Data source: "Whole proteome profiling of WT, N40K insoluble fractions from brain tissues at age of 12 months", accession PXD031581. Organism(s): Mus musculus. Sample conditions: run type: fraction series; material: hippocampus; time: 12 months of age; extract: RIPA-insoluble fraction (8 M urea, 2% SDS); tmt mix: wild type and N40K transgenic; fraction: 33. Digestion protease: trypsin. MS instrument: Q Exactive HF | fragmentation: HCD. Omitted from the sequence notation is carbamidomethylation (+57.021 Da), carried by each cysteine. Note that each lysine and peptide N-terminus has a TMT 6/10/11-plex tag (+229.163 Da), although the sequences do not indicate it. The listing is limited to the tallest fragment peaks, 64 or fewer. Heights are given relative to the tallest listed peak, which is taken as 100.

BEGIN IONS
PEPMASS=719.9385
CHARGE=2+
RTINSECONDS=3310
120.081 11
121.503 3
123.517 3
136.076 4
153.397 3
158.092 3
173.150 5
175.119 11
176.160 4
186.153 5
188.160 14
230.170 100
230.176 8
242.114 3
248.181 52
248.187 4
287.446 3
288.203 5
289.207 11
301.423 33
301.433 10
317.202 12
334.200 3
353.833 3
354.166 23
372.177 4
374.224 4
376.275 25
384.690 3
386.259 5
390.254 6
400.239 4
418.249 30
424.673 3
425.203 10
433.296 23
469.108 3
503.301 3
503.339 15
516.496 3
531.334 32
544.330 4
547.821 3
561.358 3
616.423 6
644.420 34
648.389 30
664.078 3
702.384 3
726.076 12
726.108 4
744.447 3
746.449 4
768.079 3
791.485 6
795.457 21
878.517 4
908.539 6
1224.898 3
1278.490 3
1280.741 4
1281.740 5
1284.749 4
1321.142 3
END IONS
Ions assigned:
376.275  y1
433.296  y2
561.358  y3
648.389  y4
795.457  y5
908.539  y6
317.202  b1
418.249  b2
531.334  b3
644.420  b4
791.485  b5
878.517  b6
544.330  y3-NH3
400.239  b2-H2O
289.207  a1
390.254  a2
503.339  a3
616.423  a4
120.081  imm. F
230.170  whole tag
Top candidate: STLLFSQGK (prob. 99%)
Modified residues: only the fixed ones; Calculated monoisotopic mass: 1437.8597 Da; Error: +1.9 ppm; Explained intensity: 56%; Cleavages seen: 8 of 8; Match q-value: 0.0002; Measured neutral mass: 1437.862 Da; Residues the ladder does not order: none